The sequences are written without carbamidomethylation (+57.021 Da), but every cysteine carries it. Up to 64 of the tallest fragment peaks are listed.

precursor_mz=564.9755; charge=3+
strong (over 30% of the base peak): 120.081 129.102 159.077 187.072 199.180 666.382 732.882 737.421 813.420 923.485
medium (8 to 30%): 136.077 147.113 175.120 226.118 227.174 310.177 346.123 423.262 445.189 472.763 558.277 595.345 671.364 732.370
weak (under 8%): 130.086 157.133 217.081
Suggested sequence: ILTDEVVGEAATALYK
Confidence in the match: almost certain
Monoisotopic mass: 1691.8982 Da
Error: +3.8 ppm
Backbone bonds with an ion: 9 of 15
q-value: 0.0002
Protein's organism: Pseudomonas putida
Residues whose order the peaks leave open: T3-V6, G8-E9, T12-A13
Peak labels: 159.077 (internal GE-28); 187.072 (internal GE); 199.180 (a2); 923.485 (y9); 666.382 (y6); 129.102 (y1-18); 737.421 (y7); 147.113 (y1); 310.177 (y2); 346.123 (internal TDE); 227.174 (b2); 595.345 (y5); 136.077 (Y immonium); 423.262 (y3); 671.364 (b6); 130.086 (y1-17); 217.081 (internal TD)

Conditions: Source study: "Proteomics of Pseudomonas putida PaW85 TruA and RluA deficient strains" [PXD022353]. Organism of origin: Pseudomonas putida KT2440. Sample conditions: strain: PaW85 (KT2440 isogenic); material: whole cells; genotype: rluA deletion; medium: M9 glucose + casamino acids; time: mid-log phase. Enzymatic digestion was performed using trypsin. Acquisition was done on LTQ Orbitrap XL.